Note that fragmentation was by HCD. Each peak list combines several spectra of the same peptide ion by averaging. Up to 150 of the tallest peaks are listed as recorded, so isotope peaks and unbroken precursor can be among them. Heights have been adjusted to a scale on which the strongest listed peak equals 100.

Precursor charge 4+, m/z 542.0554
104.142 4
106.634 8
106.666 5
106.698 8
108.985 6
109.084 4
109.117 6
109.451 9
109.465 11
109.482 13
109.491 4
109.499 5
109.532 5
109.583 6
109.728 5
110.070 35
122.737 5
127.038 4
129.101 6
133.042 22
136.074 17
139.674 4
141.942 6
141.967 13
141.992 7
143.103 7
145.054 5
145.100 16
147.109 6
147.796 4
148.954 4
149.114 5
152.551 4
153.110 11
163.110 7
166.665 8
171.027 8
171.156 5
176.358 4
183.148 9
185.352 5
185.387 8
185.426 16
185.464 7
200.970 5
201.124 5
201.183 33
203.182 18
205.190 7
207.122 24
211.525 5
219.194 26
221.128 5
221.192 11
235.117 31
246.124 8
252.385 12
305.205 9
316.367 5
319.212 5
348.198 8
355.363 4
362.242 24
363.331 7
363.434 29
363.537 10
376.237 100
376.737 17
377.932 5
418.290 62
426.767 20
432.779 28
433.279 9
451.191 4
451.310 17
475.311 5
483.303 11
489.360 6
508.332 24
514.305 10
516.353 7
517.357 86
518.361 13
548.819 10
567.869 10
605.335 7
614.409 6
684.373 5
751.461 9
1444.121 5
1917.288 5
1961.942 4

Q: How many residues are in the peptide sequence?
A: 14 residues in total.

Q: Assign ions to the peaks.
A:
imm. H: 110.070
imm. C(cam): 133.042
imm. Y: 136.074
tag ion: 305.205
int. PHL: 348.198
b4^2+: 376.237
b4^2+ iso1: 376.737
b1: 418.290
b5^2+: 432.779
b5^2+ iso1: 433.279
y1: 451.310
a2: 489.360
y2: 508.332
b6^2+: 514.305
b2: 517.357
b2 iso1: 518.361
y3-NH3: 605.335
b3: 614.409
b4: 751.461

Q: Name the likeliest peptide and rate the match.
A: [iTRAQ8plex]-LVPHLYC[Carbamidomethyl]IGDANGK[iTRAQ8plex]
Estimated probability: 99%

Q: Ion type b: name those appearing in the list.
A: b1, b2, b3, b4, b5 and b6.

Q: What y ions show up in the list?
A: y1 and y2.

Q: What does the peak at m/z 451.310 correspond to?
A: That's y1 at m/z 451.310, in other words the last residue (K), charge 1+.

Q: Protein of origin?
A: Dihydrolipoyl dehydrogenase 2, chloroplastic (LPD2, F4JLP5), residues 391 to 404.